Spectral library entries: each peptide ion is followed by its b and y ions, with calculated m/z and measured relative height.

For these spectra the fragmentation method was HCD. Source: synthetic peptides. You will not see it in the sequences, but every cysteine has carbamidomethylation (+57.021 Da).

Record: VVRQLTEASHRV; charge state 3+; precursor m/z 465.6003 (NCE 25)
118.086 3 y1
199.144 10 b2
206.127 10 y3²⁺
242.156 7 b4²⁺
249.643 24 y4²⁺
274.187 8 y2
285.161 49 y5²⁺
298.698 12 b5²⁺
349.221 39 b6²⁺
349.683 17 y6²⁺
355.245 5 b3
400.206 17 y7²⁺
411.246 39 y3
413.743 27 b7²⁺
449.261 14 b8²⁺
456.749 5 y8²⁺
483.304 19 b4
492.777 5 b9²⁺
498.278 98 y4
520.778 2 y9²⁺
561.307 2 b10²⁺
569.315 100 y5
596.388 39 b5
598.828 54 y10²⁺
639.357 7 b11²⁺
648.363 49 y11²⁺
697.436 25 b6
698.358 66 y6
799.406 22 y7
826.478 34 b7
897.515 8 b8
984.547 3 b9

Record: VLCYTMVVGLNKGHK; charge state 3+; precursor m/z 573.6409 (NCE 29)
147.113 12 y1
213.160 25 b2
284.172 2 y2
341.193 4 y3
373.190 7 b3
377.222 1 y7²⁺
426.756 4 y8²⁺
469.288 2 y4
476.290 4 y9²⁺
536.254 1 b4
541.811 8 y10²⁺
583.331 12 y5
592.334 18 y11²⁺
673.866 37 y12²⁺
696.415 4 y6
753.437 33 y7
753.881 100 y13²⁺
768.342 4 b6
810.423 23 y14²⁺
852.505 26 y8
867.410 2 b7
951.573 12 y9
1082.614 7 y10
1183.662 9 y11
1346.725 1 y12

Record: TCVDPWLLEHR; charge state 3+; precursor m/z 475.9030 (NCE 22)
156.593 2 y2²⁺
175.119 4 y1
262.086 34 b2
277.656 10 y4²⁺
312.178 10 y2
334.198 8 y5²⁺
361.154 3 b3
427.238 2 y6²⁺
441.220 20 y3
475.764 92 y7²⁺
533.277 32 y8²⁺
554.305 48 y4
573.234 7 b5
582.812 100 y9²⁺
662.827 28 y10²⁺
667.389 21 y5
759.313 19 b6
853.468 3 y6
872.397 8 b7
950.521 4 y7
1065.548 1 y8

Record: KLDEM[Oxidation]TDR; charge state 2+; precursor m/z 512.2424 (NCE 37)
175.119 68 y1
242.186 17 b2
290.146 6 y2
357.213 6 b3
391.194 11 y3
538.229 6 y4
667.272 26 y5
782.299 100 y6
849.366 4 b7
895.383 74 y7

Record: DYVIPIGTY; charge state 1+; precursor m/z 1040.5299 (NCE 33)
182.081 11 y1
279.098 78 b2
340.150 6 y3
378.166 62 b3
453.234 3 y4
491.250 6 b4
550.287 100 y5
588.303 4 b5
663.371 9 y6

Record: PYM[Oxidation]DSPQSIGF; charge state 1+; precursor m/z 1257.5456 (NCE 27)
223.108 2 y2
261.123 6 b2
408.159 25 b3
423.224 3 y4
523.186 28 b4
610.218 63 b5
648.335 100 y6
707.271 9 b6
735.367 14 y7
835.329 50 b7
922.361 39 b8
997.430 2 y9
1035.445 41 b9
1092.467 9 b10
1160.493 2 y10

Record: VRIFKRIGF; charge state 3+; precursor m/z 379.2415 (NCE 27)
166.086 64 y1
223.108 21 y2
256.177 36 b2
310.698 7 y5²⁺
369.261 43 b3
384.232 14 y6²⁺
400.766 71 b6²⁺
440.774 14 y7²⁺
457.308 14 b7²⁺
485.819 100 b8²⁺
492.293 79 y4
516.329 29 b4
518.824 43 y8²⁺
620.388 64 y5
767.456 14 y6

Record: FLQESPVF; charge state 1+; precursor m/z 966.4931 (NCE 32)
261.160 37 b2
265.155 19 y2
362.207 100 y3
389.218 57 b3
449.239 53 y4
518.261 24 b4
605.293 20 b5
702.346 11 b6

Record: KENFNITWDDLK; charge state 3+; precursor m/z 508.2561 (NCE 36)
147.113 38 y1
258.145 9 b2
260.197 82 y2
317.153 4 b5²⁺
372.188 28 b3
375.224 34 y3
424.219 1 b7²⁺
490.251 56 y4
519.256 33 b4
633.299 46 b5
676.330 100 y5
746.383 20 b6
777.378 72 y6
847.431 2 b7
890.462 8 y7

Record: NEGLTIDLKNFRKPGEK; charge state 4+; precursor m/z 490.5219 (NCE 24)
147.113 2 y1
244.093 18 b2
301.114 2 b3
406.244 23 y10³⁺
444.586 3 y11³⁺
488.272 3 y8²⁺
515.963 36 y13³⁺
552.320 2 y9²⁺
553.658 10 y14³⁺
572.665 100 y15³⁺
608.862 3 y10²⁺
615.679 13 y16³⁺
628.330 1 b6
666.375 8 y11²⁺
722.917 4 y12²⁺
773.441 7 y13²⁺

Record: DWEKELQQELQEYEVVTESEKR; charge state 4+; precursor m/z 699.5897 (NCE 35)
175.119 49 y1
302.114 78 b2
303.214 33 y2
375.193 16 y6²⁺
401.193 3 b6²⁺
424.727 14 y7²⁺
431.156 17 b3
432.257 7 y3
465.222 13 b7²⁺
474.261 17 y8²⁺
519.289 32 y4
529.251 16 b8²⁺
537.274 3 y13³⁺
538.783 13 y9²⁺
559.251 6 b4
593.772 10 b9²⁺
620.314 25 y10²⁺
648.331 25 y5
684.836 25 y11²⁺
688.294 20 b5
748.865 23 y12²⁺
749.379 100 y6
778.865 3 b12²⁺
789.068 1 y19³⁺
801.378 20 b6
805.407 26 y13²⁺
832.082 4 y20³⁺
848.447 64 y7
929.436 16 b7
933.958 6 y15²⁺
947.516 29 y8
1057.495 3 b8
1076.558 19 y9
1186.537 4 b9
1239.622 6 y10

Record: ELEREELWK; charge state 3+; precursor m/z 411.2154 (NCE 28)
147.113 42 y1
223.642 3 y3²⁺
243.134 2 b2
333.192 46 y2
372.177 1 b3
430.735 96 y6²⁺
446.276 36 y3
495.256 100 y7²⁺
528.278 10 b4
551.798 16 y8²⁺
575.319 11 y4
657.320 14 b5
704.361 8 y5
786.363 1 b6

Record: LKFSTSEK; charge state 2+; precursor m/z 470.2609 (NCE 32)
147.113 6 y1
242.186 13 b2
276.155 4 y2
363.187 8 y3
389.255 5 b3
413.719 24 y7²⁺
464.235 8 y4
551.267 22 y5
698.336 100 y6
826.430 10 y7